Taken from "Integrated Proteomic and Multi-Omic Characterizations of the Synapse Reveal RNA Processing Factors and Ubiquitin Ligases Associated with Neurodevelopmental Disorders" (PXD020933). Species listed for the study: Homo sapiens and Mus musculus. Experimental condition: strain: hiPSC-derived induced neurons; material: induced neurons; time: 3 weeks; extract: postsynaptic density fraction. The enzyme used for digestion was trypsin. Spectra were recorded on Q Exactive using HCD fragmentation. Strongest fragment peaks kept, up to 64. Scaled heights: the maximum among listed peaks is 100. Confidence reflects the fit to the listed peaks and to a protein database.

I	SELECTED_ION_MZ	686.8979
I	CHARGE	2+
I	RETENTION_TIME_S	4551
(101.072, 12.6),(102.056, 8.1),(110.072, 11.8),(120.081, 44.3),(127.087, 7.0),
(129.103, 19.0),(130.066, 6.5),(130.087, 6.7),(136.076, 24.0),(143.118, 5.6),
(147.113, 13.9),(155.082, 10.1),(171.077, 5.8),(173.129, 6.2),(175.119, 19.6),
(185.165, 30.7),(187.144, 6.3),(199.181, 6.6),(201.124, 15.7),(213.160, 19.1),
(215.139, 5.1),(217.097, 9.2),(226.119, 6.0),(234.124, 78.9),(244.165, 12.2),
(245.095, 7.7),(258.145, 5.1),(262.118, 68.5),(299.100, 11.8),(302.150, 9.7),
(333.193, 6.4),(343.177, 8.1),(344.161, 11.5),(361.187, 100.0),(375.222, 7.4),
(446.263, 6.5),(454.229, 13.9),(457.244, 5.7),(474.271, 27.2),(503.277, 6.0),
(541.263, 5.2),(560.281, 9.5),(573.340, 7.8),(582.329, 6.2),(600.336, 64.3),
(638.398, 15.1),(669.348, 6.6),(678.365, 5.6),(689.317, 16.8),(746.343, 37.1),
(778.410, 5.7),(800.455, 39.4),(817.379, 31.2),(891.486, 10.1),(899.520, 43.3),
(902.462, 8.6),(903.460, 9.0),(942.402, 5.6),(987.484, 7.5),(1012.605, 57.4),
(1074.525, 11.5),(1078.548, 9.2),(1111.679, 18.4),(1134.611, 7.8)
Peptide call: NFVLVLSPGALDK - 0.99
Modified residues: none; Share of listed intensity explained: 67%; Taxon: Homo sapiens
Peak identities: 120.081: imm F; 127.087: int(PG-CO); 129.103: y1-H2O+; 130.087: y1-NH3+; 147.113: y1+; 155.082: int(PG); 173.129: int(LS-CO); 185.165: int(VL-CO); 201.124: int(LS); 213.160: int(VL); 226.119: int(PGA); 234.124: a2+; 245.095: b2-NH3+; 262.118: b2+; 333.193: a3+; 343.177: b3-H2O+; 344.161: b3-NH3+; 361.187: b3+; 375.222: y3+; 446.263: y4+; 454.229: int(PGALD); 457.244: b4-NH3+; 474.271: b4+; 573.340: b5+; 582.329: y6-H2O+; 600.336: y6+; 800.455: y8+; 899.520: y9+; 1012.605: y10+; 1111.679: y11+